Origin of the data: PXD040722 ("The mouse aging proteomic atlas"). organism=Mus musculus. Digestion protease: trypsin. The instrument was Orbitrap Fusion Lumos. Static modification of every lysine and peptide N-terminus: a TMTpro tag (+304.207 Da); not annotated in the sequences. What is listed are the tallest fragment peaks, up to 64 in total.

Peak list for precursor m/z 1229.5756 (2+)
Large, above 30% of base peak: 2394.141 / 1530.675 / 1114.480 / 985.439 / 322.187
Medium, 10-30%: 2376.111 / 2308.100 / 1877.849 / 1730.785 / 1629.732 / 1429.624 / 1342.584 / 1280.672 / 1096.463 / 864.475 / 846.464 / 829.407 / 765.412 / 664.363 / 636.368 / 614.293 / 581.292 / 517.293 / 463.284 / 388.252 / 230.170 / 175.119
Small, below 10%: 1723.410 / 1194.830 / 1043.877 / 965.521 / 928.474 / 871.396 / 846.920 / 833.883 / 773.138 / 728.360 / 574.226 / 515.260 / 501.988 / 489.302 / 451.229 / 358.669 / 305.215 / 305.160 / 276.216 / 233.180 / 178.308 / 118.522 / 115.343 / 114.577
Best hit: M[Oxidation]EFTVTSLDENQEYEFR - very high
Modifications: oxidation on M1
Molecular formula: C101[13C]7H161N23[15N]2O38S
Precursor mass error: +1.5 ppm
Share of listed intensity explained: 62%
Cleavages seen: 13 of 16
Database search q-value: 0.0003
From protein: Titin (Ttn, A2ASS6)
Location: 20349-20365
Organism: Mus musculus
Residues the ladder does not order: M1-E2, L8-D9, Q12-E13
Peak annotations:
175.12: y1
305.16: y2-NH3
305.22: whole tag
322.19: y2
451.23: y3
517.29: b2-CH4SO
581.29: b2
614.29: y4
664.36: b3-CH4SO
728.36: b3
765.41: b4-CH4SO
829.41: b4
864.48: b5-CH4SO
871.40: y6
928.47: b5
965.52: b6-CH4SO
985.44: y7
1096.46: y8-H2O
1114.48: y8
1280.67: b9-CH4SO
1342.58: y10
1429.62: y11
1530.68: y12
1629.73: y13
1730.79: y14
1877.85: y15